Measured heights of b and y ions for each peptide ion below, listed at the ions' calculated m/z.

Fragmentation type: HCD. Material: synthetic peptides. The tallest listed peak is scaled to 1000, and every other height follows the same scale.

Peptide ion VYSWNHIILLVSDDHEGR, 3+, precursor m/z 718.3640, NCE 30
* 175.119 -> 146 <y1>
* 232.140 -> 68 <y2>
* 263.139 -> 167 <b2>
* 307.138 -> 64 <y5²⁺>
* 408.168 -> 197 <y7²⁺>
* 457.702 -> 184 <y8²⁺>
* 498.242 -> 246 <y4>
* 563.806 -> 44 <b9²⁺>
* 613.269 -> 167 <y5>
* 728.296 -> 244 <y6>
* 752.399 -> 150 <y13²⁺>
* 809.421 -> 143 <y14²⁺>
* 815.328 -> 801 <y7>
* 900.436 -> 138 <b7>
* 914.396 -> 1000 <y8>
* 945.977 -> 537 <y16²⁺>
* 1013.520 -> 190 <b8>
* 1027.480 -> 427 <y9>
* 1027.508 -> 427 <y17²⁺>
* 1126.604 -> 221 <b9>
* 1140.564 -> 175 <y10>
* 1239.688 -> 152 <b10>
* 1253.648 -> 152 <y11>

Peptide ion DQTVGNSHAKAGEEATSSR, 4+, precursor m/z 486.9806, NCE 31
* 175.119 -> 181 <y1>
* 225.619 -> 55 <y4²⁺>
* 244.093 -> 458 <b2>
* 262.151 -> 69 <y2>
* 349.183 -> 366 <y3>
* 415.206 -> 51 <y12³⁺>
* 450.231 -> 556 <y4>
* 482.231 -> 74 <y14³⁺>
* 501.230 -> 443 <b5>
* 501.238 -> 443 <y15³⁺>
* 518.257 -> 63 <y10²⁺>
* 521.268 -> 474 <y5>
* 553.775 -> 126 <y11²⁺>
* 567.943 -> 252 <y17³⁺>
* 622.305 -> 215 <y12²⁺>
* 650.310 -> 247 <y6>
* 665.821 -> 158 <y13²⁺>
* 722.842 -> 50 <y14²⁺>
* 751.353 -> 1000 <y15²⁺>
* 836.374 -> 137 <y8>
* 907.412 -> 246 <y9>
* 1035.506 -> 62 <y10>
* 1106.544 -> 45 <y11>

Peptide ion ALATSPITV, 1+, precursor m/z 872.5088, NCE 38
* 118.086 -> 21 <y1>
* 185.128 -> 1000 <b2>
* 219.134 -> 656 <y2>
* 256.166 -> 311 <b3>
* 332.218 -> 68 <y3>
* 357.213 -> 63 <b4>
* 429.271 -> 357 <y4>
* 444.245 -> 43 <b5>
* 516.303 -> 30 <y5>
* 541.298 -> 23 <b6>
* 654.382 -> 5 <b7>

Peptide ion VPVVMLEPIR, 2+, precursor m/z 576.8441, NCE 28
* 175.119 -> 32 <y1>
* 197.128 -> 446 <b2>
* 288.203 -> 3 <y2>
* 296.197 -> 353 <b3>
* 379.715 -> 10 <y6²⁺>
* 385.256 -> 127 <y3>
* 395.265 -> 132 <b4>
* 429.249 -> 12 <y7²⁺>
* 478.784 -> 11 <y8²⁺>
* 514.298 -> 159 <y4>
* 526.306 -> 58 <b5>
* 527.310 -> 1000 <y9²⁺>
* 627.382 -> 258 <y5>
* 639.390 -> 30 <b6>
* 758.423 -> 473 <y6>
* 768.432 -> 23 <b7>
* 857.491 -> 533 <y7>
* 865.485 -> 2 <b8>
* 956.560 -> 282 <y8>
* 978.569 -> 3 <b9>
* 1053.613 -> 67 <y9>